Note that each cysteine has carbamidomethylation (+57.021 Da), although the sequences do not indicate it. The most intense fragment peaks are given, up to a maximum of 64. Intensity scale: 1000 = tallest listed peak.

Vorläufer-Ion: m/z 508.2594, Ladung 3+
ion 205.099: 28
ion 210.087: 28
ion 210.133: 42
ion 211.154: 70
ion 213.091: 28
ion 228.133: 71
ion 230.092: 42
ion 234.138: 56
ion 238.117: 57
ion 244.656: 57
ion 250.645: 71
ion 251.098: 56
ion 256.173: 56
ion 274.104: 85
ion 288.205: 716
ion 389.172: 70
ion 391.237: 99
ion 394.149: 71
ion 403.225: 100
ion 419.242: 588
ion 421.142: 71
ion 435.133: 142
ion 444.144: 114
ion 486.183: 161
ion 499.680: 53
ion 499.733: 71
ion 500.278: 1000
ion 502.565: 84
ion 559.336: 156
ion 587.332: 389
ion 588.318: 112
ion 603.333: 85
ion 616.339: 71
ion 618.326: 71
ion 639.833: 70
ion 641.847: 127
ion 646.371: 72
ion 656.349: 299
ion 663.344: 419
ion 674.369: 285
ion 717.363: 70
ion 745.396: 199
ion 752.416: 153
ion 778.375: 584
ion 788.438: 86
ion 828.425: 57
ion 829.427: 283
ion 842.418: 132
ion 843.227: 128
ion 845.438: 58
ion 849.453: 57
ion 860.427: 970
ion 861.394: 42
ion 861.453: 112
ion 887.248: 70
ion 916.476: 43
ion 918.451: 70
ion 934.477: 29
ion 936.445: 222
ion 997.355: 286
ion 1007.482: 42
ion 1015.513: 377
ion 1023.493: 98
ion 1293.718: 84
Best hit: RVYPASADYPDLR (very high)
Mods: none
Mass error: -0.8 ppm
Cleavages seen: 10 of 12
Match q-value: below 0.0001
Explained peaks:
500.278  y(4)
860.427  b(8)
288.205  y(2)
419.242  b(3)
778.375  y(6)
663.344  y(5)
587.332  b(5)
656.349  b(6)-H2O
674.369  b(6)
936.445  y(8)
745.396  b(7)
559.336  a(5)
842.418  b(8)-H2O
403.225  y(3)
391.237  a(3)
1023.493  b(9)
274.104  int(SAD)
646.371  a(6)
250.645  y(4)²⁺
256.173  b(2)
1007.482  y(9)

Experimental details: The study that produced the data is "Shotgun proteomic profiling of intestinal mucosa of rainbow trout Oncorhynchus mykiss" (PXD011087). The sample originates from Oncorhynchus mykiss. Recorded for this sample: material: posterior intestinal mucosa; treatment: Yersinia ruckeri biotype 2 (A7959-11) bath exposure; time: 3 days post exposure; extract: FASP tryptic digest. Peptides were generated by digestion with trypsin. Data were collected on TripleTOF 5600.